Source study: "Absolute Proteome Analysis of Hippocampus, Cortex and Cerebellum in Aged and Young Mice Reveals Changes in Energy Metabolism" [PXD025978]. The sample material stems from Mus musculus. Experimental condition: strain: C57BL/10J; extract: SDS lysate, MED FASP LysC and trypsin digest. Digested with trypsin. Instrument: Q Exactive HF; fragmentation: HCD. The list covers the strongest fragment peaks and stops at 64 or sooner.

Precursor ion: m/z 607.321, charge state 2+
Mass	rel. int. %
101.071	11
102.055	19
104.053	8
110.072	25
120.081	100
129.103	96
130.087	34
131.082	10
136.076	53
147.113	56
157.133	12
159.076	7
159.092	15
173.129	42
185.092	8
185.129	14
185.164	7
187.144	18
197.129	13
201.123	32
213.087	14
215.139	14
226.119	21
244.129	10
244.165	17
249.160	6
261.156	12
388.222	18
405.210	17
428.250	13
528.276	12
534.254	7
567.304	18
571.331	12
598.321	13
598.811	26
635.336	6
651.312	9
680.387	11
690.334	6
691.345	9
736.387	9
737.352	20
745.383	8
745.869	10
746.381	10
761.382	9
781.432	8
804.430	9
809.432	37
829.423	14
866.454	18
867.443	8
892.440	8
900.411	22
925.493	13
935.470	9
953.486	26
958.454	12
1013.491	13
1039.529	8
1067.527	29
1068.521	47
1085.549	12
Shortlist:
* [-17.0265]-QIWRIEGSNK 0.99
Monoisotopic mass: 1212.6251 Da
Bonds covered: 6 of 9
Taxon: Mus musculus
Interpreted peaks: 101.07 -> imm. Q | 102.06 -> imm. E | 129.10 -> y1-H2O | 130.09 -> y1-NH3 | 147.11 -> y1 | 159.09 -> imm. W | 197.13 -> a2 | 244.13 -> y2-NH3 | 261.16 -> y2 | 405.21 -> y4 | 534.25 -> y5 | 567.30 -> b4 | 598.32 -> prec-H2O^2 | 598.81 -> prec-NH3^2 | 680.39 -> b5 | 781.43 -> a6 | 809.43 -> b6 | 866.45 -> b7 | 925.49 -> a8 | 935.47 -> b8-H2O | 953.49 -> b8 | 1039.53 -> a9 | 1067.53 -> b9